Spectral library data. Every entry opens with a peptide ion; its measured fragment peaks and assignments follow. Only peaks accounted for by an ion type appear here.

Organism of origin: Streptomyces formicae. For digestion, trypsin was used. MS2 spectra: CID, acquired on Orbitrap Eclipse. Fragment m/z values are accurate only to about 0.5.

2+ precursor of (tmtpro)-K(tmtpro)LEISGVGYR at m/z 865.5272
395.18	89	y3
494.22	58	y4
551.28	177	y5
638.23	212	y6
668.38	348	b7++
697.00	247	b8++
737.54	530	b1
751.37	999	y7
752.35	113	y7 M+1
778.39	280	b9++
850.52	264	b2
856.53	655	prec-H2O++
880.41	216	y8
951.57	34	a3
979.65	841	b3
980.53	91	b3 M+1
993.53	492	y9
994.40	55	y9 M+1
1092.65	184	b4
1179.69	164	b5
1236.79	112	b6
1335.81	287	b7
1392.87	99	b8
1555.84	475	b9
1556.85	155	b9 M+1
Estimated probability: 99%

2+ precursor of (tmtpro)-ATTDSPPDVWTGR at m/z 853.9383
348.20	29	a1
376.27	99	b1
477.27	56	b2
519.25	47	y4
618.36	691	y5
619.34	71	y5 M+1
666.28	21	y12++
675.50	21	b4-H2O
693.40	821	b4
694.30	36	b4 M+1
762.33	21	b5-H2O
780.41	330	b5
781.36	27	b5 M+1
844.91	184	prec-H2O++
927.46	249	y8
928.41	37	y8 M+1
1014.50	999	y9
1015.48	153	y9 M+1
1071.46	37	b8-H2O
1089.54	530	b8
1129.49	77	y10
1188.61	87	b9
1189.55	17	b9 M+1
1230.59	98	y11
1331.61	254	y12
1332.50	28	y12 M+1
1374.67	47	b10
1514.72	13	b12-H2O
1532.74	32	b12
1533.73	17	b12 M+1
Estimated probability: 99%

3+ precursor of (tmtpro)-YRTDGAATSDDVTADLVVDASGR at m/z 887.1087
390.19	227	y4
391.07	54	y4 M+1
420.77	327	b4++
484.80	44	b6++
505.23	119	y5
570.77	34	b8++
604.34	194	y6
605.30	45	y6 M+1
671.96	674	b10++
686.39	38	y7-NH3
703.36	233	y7
704.19	35	y7 M+1
720.36	39	b11-H2O++
729.34	999	b11++
778.81	244	b12++
816.50	391	y8
817.48	72	y8 M+1
820.39	106	b13-H2O++
829.86	210	b13++
840.44	92	b4
846.88	319	y17++
855.97	144	b14-H2O++
864.92	142	b14++
922.37	522	b15++
931.35	172	y9
950.39	35	b6-H2O
979.15	523	b16++
1002.52	299	y10
1003.43	54	y10 M+1
1028.48	252	b17++
1078.49	83	b18++
1103.55	414	y11
1104.52	174	y11 M+1
1135.52	264	b19++
1170.97	53	b20++
1202.59	408	y12
1203.58	101	y12 M+1
1234.16	34	b22-H2O++
1317.64	306	y13
1318.70	97	y13 M+1
1414.63	37	y14-H2O
1457.61	57	b11
1519.60	47	y15
1556.65	51	b12
1819.83	166	y19
1820.81	96	y19 M+1
Estimated probability: 99%

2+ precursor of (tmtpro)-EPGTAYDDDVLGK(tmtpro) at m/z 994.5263
406.24	45	a1
434.31	418	b1
435.21	19	b1 M+1
451.41	71	y1
508.33	216	y2
621.42	148	y3
689.30	29	b4
720.50	227	y4
721.52	42	y4 M+1
760.39	64	b5
777.81	184	y12++
835.47	274	y5
923.38	56	b6
950.55	227	y6
1038.56	165	b7
1065.57	93	y7
1153.49	242	b8
1154.57	17	b8 M+1
1228.68	136	y8
1268.58	241	b9
1269.65	36	b9 M+1
1299.73	143	y9
1339.67	25	a10
1349.63	18	b10-H2O
1367.62	136	b10
1400.72	48	y10
1480.72	206	b11
1481.65	38	b11 M+1
1536.77	89	y12-H2O
1537.63	82	y12-H2O M+1
1554.79	999	y12
1555.75	222	y12 M+1
Estimated probability: 99%